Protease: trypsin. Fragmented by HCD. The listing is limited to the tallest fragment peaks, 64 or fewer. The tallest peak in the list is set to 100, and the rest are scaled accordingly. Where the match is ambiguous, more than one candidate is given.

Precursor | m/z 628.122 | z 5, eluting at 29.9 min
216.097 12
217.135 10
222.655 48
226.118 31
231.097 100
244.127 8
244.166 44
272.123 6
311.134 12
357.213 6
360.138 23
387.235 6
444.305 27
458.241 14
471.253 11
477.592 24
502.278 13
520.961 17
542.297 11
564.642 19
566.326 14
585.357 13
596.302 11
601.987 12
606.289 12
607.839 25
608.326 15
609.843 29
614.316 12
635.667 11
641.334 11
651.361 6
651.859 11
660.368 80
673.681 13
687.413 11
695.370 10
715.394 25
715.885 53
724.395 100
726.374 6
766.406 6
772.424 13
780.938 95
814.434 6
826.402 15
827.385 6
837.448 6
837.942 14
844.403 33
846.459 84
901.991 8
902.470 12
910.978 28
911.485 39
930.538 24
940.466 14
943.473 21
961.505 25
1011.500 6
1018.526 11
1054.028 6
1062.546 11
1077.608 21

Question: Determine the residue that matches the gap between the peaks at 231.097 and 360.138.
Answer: Spacing 129.041 -> glutamate (E), residue mass 129.043.

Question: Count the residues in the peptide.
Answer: It contains 27 residues.

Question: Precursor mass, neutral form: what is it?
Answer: 3135.574 Da, i.e. (m/z − 1.00728) × 5.

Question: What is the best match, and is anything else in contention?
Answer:
  TEELNKEVASNTEMIQTSKTEITDLRR (secure)

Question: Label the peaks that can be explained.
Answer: internal NT (216.097), y3++ (222.655), b2 (231.097), internal KEV (357.213), b3 (360.138), y6++ (387.235), y3 (444.305), internal NKEV (471.253), y8++ (502.278), y13+++ (520.961), y14+++ (564.642), y9++ (566.326), y10++ (609.843), y16+++ (641.334), y11-H2O++ (651.361), y11-NH3++ (651.859), y12-H2O++ (715.394), y12-NH3++ (715.885), y12++ (724.395), y13-NH3++ (772.424), y13++ (780.938), b22+++ (826.402), y14-H2O++ (837.448), y14-NH3++ (837.942), b7 (844.403), y14++ (846.459), y15-NH3++ (902.470), y15++ (910.978), y15++ isotope (911.485), b8 (943.473), y16++ (961.505), y17++ (1018.526)

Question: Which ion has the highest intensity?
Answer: mz=231.097; ion=b2; description=the first 2 residues (TE), charge 1+

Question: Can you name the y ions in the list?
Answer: y3, y6, y8, y9, y10, y12, y13, y14, y15, y16 and y17.